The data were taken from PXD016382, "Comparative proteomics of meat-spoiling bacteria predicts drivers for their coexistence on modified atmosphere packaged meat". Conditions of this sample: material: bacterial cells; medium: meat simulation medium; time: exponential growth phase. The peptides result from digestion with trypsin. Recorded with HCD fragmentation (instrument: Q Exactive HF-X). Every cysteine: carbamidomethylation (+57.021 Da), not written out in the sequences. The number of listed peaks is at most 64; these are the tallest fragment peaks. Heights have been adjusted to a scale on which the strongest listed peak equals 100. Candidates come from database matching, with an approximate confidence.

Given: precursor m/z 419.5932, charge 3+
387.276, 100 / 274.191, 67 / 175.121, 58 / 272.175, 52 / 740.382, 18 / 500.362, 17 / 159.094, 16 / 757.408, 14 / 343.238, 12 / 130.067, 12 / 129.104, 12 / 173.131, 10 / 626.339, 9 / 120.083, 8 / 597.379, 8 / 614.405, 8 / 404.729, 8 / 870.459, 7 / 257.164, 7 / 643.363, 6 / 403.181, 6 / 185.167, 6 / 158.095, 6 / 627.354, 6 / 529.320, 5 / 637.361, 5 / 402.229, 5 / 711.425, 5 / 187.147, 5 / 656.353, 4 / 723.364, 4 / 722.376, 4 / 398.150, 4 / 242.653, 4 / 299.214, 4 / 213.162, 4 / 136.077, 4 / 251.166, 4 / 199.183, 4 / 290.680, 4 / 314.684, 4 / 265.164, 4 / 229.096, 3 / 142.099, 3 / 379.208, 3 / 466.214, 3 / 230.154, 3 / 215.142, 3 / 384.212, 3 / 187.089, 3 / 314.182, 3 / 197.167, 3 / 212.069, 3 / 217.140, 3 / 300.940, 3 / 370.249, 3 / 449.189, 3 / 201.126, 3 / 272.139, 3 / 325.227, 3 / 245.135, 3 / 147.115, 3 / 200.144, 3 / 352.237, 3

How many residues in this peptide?
Number of residues: 10.

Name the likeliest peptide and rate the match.
KTLWNNLLVR
Conf.: confident, 99%
Not ruled out: none found

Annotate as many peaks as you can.
158.10: y(1)-NH3; 159.09: Imm-W; 175.12: y(1); 185.17: internal LV-CO; 187.15: internal TL-CO; 213.16: internal LV; 215.14: internal TL; 229.10: internal NN; 230.15: b(2); 257.16: y(2)-NH3; 265.16: b(4)^2; 274.19: y(2); 325.23: b(3)-H2O; 343.24: b(3); 370.25: y(3)-NH3; 379.21: b(6)^2; 387.28: y(3); 500.36: y(4); 529.32: b(4); 597.38: y(5)-NH3; 614.41: y(5); 626.34: b(5)-NH3; 643.36: b(5); 711.43: y(6)-NH3; 740.38: b(6)-NH3; 757.41: b(6)

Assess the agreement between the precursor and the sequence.
By calculation the m/z is 419.5873, which means an error of +14.0 ppm.

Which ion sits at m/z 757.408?
The annotation at m/z 757.408 is b(6), which stands for the first 6 residues (KTLWNN), charge 1+.

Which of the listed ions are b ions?
b2, b3, b4, b5 and b6.